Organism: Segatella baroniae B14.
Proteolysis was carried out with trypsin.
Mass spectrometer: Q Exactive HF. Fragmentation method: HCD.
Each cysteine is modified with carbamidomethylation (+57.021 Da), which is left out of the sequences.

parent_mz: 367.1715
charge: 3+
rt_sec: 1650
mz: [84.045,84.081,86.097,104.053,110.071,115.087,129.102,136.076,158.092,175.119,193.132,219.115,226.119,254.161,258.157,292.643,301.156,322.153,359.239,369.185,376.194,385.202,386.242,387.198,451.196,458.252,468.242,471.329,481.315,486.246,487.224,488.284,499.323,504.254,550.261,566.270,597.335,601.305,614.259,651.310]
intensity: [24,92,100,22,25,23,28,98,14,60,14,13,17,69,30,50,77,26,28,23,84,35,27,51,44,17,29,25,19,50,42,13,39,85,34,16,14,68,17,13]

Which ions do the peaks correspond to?
136.076,Imm-Y
254.161,b2
175.119,y1
387.198,y3-CH4SO
486.246,b4
451.196,y3
385.202,b3
550.261,y4-CH4SO
258.157,y2-CH4SO
468.242,b4-H2O
322.153,y2
84.045,Imm-E-H2O
104.053,Imm-M
614.259,y4
458.252,a4
158.092,y1-NH3
651.310,y5-CH4SO

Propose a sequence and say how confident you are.
RPMTYEM(+15.99)R, 99%

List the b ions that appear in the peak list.
b2, b3 and b4.

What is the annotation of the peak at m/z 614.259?
At m/z 614.259 the ion is y4, which denotes the last 4 residues (YEMR), charge 1+.